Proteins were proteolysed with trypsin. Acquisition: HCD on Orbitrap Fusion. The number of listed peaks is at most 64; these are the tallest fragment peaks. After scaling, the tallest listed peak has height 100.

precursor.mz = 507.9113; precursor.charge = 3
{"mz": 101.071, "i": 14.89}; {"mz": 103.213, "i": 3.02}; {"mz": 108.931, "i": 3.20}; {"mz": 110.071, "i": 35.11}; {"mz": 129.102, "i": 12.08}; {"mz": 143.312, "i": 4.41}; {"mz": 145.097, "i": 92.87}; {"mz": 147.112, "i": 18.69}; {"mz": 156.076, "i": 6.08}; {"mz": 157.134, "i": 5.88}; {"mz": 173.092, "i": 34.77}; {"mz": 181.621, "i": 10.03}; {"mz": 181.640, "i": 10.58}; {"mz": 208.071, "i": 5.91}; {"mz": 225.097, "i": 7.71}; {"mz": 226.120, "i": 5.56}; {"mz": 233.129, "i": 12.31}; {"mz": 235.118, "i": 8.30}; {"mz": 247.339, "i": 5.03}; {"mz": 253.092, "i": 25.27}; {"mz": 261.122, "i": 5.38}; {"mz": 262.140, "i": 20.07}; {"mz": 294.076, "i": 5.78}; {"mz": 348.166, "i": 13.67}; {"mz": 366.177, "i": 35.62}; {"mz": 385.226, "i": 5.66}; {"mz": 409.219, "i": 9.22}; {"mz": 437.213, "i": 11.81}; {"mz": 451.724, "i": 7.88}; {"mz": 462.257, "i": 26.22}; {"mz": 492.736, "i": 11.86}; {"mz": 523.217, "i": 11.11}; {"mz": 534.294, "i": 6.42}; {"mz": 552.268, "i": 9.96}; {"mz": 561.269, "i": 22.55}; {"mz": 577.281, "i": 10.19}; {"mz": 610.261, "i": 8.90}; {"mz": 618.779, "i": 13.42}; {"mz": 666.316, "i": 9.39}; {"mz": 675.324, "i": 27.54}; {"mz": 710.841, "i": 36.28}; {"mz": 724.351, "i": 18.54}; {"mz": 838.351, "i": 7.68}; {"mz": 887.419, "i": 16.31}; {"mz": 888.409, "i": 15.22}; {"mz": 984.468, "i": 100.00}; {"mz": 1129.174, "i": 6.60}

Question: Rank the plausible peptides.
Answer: {"TALDHPYFDSLDK": "confident"}

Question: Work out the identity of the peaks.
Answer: {"y8+": 984.468, "a2+": 145.097, "y12++": 710.841, "int LDH": 366.177, "immonium H": 110.071, "b2+": 173.092, "y11++": 675.324, "y4+": 462.257, "int DH": 253.092, "y9++": 561.269, "y2+": 262.140, "y1+": 147.112, "y6+": 724.351, "y7+": 887.419, "y10++": 618.779, "int PY-CO": 233.129, "y1-H2O+": 129.102, "y8++": 492.736, "int ALDH": 437.213, "int PYFD": 523.217, "y5+": 577.281, "y9-H2O++": 552.268, "y11-H2O++": 666.316, "y10-NH3++": 610.261, "int HP": 235.118, "int DH-CO": 225.097, "int PY": 261.122}

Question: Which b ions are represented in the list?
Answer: b2.

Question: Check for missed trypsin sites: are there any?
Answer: No missed sites.

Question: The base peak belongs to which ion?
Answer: m/z 984.468: y8+, the last 8 residues (PYFDSLDK), charge 1+.

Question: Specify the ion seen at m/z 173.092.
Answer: m/z: 173.092 | Ion: b2+ | Description: the first 2 residues (TA), charge 1+